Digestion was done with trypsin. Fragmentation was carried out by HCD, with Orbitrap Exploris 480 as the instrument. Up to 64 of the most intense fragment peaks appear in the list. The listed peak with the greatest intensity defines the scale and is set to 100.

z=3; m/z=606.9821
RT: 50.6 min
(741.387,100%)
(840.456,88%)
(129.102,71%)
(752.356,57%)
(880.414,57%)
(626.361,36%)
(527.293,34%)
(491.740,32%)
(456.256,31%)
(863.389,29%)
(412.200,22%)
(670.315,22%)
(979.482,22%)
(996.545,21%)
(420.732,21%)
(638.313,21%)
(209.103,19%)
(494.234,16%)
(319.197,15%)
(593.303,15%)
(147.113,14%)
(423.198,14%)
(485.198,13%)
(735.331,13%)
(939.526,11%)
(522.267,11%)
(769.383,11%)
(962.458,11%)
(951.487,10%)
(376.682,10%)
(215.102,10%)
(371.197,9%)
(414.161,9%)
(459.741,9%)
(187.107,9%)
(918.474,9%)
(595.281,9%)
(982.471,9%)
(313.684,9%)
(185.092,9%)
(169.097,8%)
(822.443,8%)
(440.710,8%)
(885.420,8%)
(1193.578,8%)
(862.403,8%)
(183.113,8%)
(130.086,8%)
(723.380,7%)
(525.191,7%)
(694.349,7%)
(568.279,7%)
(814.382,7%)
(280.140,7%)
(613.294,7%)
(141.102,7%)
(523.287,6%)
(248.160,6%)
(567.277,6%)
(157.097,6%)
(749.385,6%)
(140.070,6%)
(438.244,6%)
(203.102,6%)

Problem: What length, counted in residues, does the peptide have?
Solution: Residue count: 18.

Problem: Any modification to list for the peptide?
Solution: Yes, as follows: cyclisation to pyroglutamate on the N-terminus.

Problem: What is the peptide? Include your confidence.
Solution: {"[-17.0265]-QVKPSDNAGVVDVAHATK": "99%"}

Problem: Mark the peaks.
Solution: y1-H2O at 129.102, y1-NH3 at 130.086, y1 at 147.113, internal GV at 157.097, a2 at 183.113, internal PS at 185.092, internal VD-CO at 187.107, internal AH at 209.103, internal VD at 215.102, y2 at 248.160, internal AHA at 280.140, y6 2+ at 313.684, y3 at 319.197, y7 2+ at 371.197, b7 2+ at 376.682, b8 2+ at 412.200, internal PSDN at 414.161, y8 2+ at 420.732, internal DVAH at 423.198, y4-H2O at 438.244, b9 2+ at 440.710, y4 at 456.256, internal PSDNA at 485.198, b5 at 523.287, y5 at 527.293, y6 at 626.361, b6 at 638.313, y7-H2O at 723.380, b7-NH3 at 735.331, y7 at 741.387, b7 at 752.356, y8-H2O at 822.443, y8 at 840.456, b9-H2O at 862.403, b9-NH3 at 863.389, b9 at 880.414, y9 at 939.526, a10 at 951.487, b10-NH3 at 962.458, b10 at 979.482, y10 at 996.545, b12 at 1193.578